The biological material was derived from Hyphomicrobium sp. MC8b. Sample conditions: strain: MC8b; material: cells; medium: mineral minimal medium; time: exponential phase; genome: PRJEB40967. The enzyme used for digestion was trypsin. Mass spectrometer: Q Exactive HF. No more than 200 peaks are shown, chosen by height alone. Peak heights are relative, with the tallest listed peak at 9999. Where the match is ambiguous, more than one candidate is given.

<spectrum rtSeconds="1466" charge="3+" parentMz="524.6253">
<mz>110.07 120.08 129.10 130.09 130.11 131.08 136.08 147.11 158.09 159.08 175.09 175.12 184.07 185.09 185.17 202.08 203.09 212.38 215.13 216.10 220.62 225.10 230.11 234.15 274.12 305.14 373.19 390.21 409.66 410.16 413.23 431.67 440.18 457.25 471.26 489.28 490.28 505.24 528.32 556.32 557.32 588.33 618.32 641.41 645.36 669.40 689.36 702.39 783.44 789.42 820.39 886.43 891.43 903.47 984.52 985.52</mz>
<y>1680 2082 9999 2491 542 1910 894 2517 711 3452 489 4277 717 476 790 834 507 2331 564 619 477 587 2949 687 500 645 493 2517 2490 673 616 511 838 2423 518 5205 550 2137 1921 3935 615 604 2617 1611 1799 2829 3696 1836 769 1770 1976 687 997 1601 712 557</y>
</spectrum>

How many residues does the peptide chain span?
It has 15 residues.

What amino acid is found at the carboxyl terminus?
Arginine [R].

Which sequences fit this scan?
{"RAQTVLNSGGVVSQR": "99%"}

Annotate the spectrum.
y1-NH3 158.09, y1 175.12, SGG-H2O internal 184.07, SGG internal 202.08, y3-NH3 373.19, y3 390.21, b4 457.25, y4-H2O 471.26, y4 489.28, y4 13C 490.28, a5 528.32, b5 556.32, b5 13C 557.32, a6 641.41, y6 645.36, b6 669.40, y7 702.39, b7 783.44, y8 789.42, y9-NH3 886.43, y9 903.47, b10 984.52, b10 13C 985.52